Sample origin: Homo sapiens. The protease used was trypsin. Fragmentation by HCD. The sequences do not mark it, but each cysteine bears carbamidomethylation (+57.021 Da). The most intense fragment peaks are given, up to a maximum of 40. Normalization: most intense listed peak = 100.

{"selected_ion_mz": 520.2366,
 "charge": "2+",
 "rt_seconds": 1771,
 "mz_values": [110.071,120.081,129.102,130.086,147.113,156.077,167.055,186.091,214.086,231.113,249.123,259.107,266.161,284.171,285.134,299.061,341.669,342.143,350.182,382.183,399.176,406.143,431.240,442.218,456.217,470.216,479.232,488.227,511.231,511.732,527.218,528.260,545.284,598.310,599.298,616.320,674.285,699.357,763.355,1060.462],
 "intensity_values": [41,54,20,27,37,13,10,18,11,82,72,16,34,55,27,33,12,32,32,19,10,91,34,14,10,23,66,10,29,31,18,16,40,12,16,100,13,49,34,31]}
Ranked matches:
* EFM[Oxidation]ANFHK, very high, 99%
Modified residues: oxidation on M3; Chemical formula: C47H66N12O13S; Theoretical neutral mass: 1038.4593 Da; Precursor mass error: -0.6 ppm; Observed mass: 1038.459 Da
Fragment annotation: imm(H) (110.07), imm(F) (120.08), y(1)-H2O (129.10), y(1)-NH3 (130.09), y(1) (147.11), a(2) (249.12), b(2)-H2O (259.11), y(2)-H2O (266.16), y(2) (284.17), int FH (285.13), y(6)-CH4SO++ (350.18), y(6)++ (382.18), int NFH (399.18), b(3)-H2O (406.14), y(3) (431.24), int ANFH (470.22), parent-H2O++ (511.23), parent-H2O++ isotope (511.73), y(4)-NH3 (528.26), y(4) (545.28), y(5)-NH3 (599.30), y(5) (616.32), y(6)-CH4SO (699.36), y(6) (763.36)